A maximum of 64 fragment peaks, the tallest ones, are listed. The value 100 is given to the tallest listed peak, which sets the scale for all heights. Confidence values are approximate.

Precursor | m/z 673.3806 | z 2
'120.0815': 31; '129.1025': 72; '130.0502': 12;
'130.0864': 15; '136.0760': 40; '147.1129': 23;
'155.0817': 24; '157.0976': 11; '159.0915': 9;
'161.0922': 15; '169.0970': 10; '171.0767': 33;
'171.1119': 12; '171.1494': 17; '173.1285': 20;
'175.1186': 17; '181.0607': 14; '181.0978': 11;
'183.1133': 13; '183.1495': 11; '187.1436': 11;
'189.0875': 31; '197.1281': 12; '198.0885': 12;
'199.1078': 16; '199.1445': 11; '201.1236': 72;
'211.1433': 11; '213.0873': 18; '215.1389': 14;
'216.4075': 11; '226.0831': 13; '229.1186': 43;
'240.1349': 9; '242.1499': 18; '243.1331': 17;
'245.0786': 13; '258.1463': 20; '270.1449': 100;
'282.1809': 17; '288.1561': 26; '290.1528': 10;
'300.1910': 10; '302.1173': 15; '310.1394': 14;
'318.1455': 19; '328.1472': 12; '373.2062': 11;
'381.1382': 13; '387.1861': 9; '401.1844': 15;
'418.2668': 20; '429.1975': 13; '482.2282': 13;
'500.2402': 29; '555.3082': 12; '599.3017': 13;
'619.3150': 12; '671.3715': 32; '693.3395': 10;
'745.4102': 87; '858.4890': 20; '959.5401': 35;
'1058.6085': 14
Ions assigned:
147.1129,y(1) +K
418.2668,y(4) +TAV
745.4102,y(7) +PTE
373.2062,y(7)(2+)
858.4890,y(8) +L
959.5401,y(9) +T
1058.6085,y(10) +V
189.0875,b(2) +ST
288.1561,b(3) +V
129.1025,y(1)-H2O
130.0864,y(1)-NH3
300.1910,y(3)-NH3
171.0767,b(2)-H2O
270.1449,b(3)-H2O
161.0922,a(2)
429.1975,internal PTET
599.3017,internal PTETAV
Matches:
1. STVVTLPTETAVK (0.99)
Formula: C59H104N14O21
Theoretical neutral mass: 1344.7500 Da
Backbone bonds with an ion: 7 of 12
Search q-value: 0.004
Neutral mass: 1344.747 Da
Termini: one end was not made by the enzyme
Order not fixed by the main ion series: S1-T2, P7-E9, T10-V12

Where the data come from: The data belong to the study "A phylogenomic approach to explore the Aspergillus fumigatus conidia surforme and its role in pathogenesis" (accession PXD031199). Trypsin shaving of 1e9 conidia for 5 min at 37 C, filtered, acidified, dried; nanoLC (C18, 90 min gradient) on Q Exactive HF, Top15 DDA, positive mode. Sample conditions: material: conidial surface peptides (trypsin shaving); medium: potato dextrose agar. The protease here was trypsin. Acquired on Q Exactive HF.